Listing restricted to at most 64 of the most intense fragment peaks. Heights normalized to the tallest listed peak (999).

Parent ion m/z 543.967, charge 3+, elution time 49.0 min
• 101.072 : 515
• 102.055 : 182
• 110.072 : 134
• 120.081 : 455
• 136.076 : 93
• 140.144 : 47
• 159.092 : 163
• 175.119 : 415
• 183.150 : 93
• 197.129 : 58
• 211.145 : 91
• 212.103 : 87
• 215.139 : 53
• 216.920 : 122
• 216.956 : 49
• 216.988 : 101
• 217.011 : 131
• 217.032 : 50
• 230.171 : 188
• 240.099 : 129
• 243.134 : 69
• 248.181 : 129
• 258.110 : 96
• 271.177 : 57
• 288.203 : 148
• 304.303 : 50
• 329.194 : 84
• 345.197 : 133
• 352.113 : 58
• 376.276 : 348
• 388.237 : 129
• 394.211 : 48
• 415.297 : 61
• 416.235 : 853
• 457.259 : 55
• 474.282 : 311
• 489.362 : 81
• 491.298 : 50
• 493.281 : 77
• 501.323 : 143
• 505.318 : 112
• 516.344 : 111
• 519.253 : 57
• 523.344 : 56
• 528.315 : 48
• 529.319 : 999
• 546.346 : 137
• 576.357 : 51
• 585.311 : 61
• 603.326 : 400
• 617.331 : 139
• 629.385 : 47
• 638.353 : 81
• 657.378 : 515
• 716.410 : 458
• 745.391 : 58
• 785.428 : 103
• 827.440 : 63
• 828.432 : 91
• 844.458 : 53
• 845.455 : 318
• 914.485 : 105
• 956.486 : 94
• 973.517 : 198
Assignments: immonium Q at 101.072; immonium E at 102.055; immonium W at 159.092; y(1)+ at 175.119; internal EL-CO at 215.139; tag ion at 230.171; internal QE-H2O at 240.099; internal EL at 243.134; internal QE at 258.110; y(2)-NH3+ at 271.177; y(2)+ at 288.203; b(1)+ at 345.197; a(2)+ at 388.237; b(2)+ at 416.235; y(3)-NH3+ at 457.259; y(3)+ at 474.282; a(3)+ at 501.323; b(3)+ at 529.319; y(4)-H2O+ at 585.311; y(4)+ at 603.326; a(4)+ at 629.385; b(4)+ at 657.378; y(5)+ at 716.410; b(5)+ at 785.428; y(6)-H2O+ at 827.440; y(6)-NH3+ at 828.432; y(6)+ at 845.455; b(6)+ at 914.485; y(7)-NH3+ at 956.486; y(7)+ at 973.517
Best hit: (+229.16)-DALQQELEWLR (prob. 99%)
Elemental formula: C70[13C]4H117N18[15N]O22 | Bonds covered: 10 of 10 | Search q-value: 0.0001 | Source protein: Golgin B1 (Golgb1, G3V6A8) | Location: 966-976 | Protein's organism: Rattus norvegicus | Order taken from the database: none

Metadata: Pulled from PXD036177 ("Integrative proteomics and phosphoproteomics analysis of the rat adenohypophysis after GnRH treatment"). Sample organism: Rattus norvegicus. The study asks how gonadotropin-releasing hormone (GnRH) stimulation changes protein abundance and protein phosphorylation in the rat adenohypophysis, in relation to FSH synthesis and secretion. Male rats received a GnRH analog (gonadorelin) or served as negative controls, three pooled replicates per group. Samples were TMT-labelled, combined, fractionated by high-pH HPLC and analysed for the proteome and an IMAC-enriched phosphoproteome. Proteolysis: trypsin. The instrument in this experiment was Q Exactive HF; ions were fragmented by HCD.